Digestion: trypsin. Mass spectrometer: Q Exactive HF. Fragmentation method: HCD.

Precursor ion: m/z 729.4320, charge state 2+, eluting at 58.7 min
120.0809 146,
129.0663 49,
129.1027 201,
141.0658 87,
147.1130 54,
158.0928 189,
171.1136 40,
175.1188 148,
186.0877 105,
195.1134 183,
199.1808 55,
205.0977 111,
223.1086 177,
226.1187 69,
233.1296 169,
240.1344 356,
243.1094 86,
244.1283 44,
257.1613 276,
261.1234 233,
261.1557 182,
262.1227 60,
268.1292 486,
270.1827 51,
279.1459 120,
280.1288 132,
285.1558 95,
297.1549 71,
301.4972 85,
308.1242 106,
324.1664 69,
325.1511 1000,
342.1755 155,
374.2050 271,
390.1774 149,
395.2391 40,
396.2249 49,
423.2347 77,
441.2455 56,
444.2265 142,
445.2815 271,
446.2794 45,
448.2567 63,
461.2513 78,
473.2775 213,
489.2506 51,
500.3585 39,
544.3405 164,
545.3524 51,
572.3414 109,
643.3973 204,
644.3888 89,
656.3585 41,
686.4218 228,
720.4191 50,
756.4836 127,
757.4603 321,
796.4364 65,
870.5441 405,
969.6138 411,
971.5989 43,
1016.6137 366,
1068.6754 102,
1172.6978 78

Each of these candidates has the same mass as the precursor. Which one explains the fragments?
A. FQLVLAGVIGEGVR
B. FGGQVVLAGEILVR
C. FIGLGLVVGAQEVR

B: FGGQVVLAGEILVR. Matches (b and y ions) = 1 for A, 11 for B and 2 for C.

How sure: very high
Peaks accounted for: [(120.0809, "immonium F"), (158.0928, "y1-NH3"), (175.1188, "y1"), (205.0977, "b2"), (243.1094, "internal GGQ"), (257.1613, "y2-NH3"), (262.1227, "b3"), (285.1558, "internal GQV"), (342.1755, "internal GGQV"), (390.1774, "b4"), (461.2513, "a5"), (489.2506, "b5"), (500.3585, "y4"), (686.4218, "y6"), (720.4191, "parent-H2O++"), (757.4603, "y7"), (870.5441, "y8"), (969.6138, "y9"), (1068.6754, "y10")]